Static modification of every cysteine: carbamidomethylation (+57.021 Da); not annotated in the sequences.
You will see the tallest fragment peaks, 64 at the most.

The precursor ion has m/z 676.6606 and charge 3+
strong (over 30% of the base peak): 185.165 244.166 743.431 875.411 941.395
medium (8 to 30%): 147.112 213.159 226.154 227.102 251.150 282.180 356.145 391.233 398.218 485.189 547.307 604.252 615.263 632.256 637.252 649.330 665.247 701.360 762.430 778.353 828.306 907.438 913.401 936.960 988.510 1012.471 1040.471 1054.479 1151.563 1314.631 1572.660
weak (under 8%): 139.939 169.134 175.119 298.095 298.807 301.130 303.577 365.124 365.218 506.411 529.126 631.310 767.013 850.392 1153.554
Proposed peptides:
- VLGFCHYYLPEEQ(+0.98)FPK: 98%
Modifications: deamidation on Q13 | Molecular formula: C97H134N20O26S | Theoretical neutral mass: 2026.9499 Da | Error: +5.0 ppm | Matched intensity: 57% | Bonds covered: 10 of 15 | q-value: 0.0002 | Source protein: Sodium/potassium-transporting ATPase subunit alpha-3 (Atp1a3, Q6PIC6) | Position in protein: 542-557 | Organism: Mus musculus | Measured neutral mass: 2026.960 Da
Assigned peaks:
185.17,a2
875.41,y7
244.17,y2
213.16,b2
485.19,internal-PEEQ(+0.98)
1151.56,y9
147.11,y1
391.23,y3
1314.63,y10
227.10,internal-PE
778.35,y6
1040.47,b8
632.26,internal-PEEQ(+0.98)F
226.15,y2-H2O
988.51,y8
649.33,y5
356.15,internal-PEE
1012.47,a8
1153.55,b9
631.31,y5-H2O
298.10,internal-CH
301.13,internal-HY

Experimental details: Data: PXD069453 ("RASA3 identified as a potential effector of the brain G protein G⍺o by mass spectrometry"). Sample species: Mus musculus. Conditions of this sample: material: whole brain lysate immunoprecipitate; treatment: anti-Gαo IP, GTPγS; dose: 100 µM nucleotide; extract: gel plug in-gel tryptic digest. Enzymatic digestion was performed using trypsin. Fragmentation: HCD; instrument: Q Exactive Plus.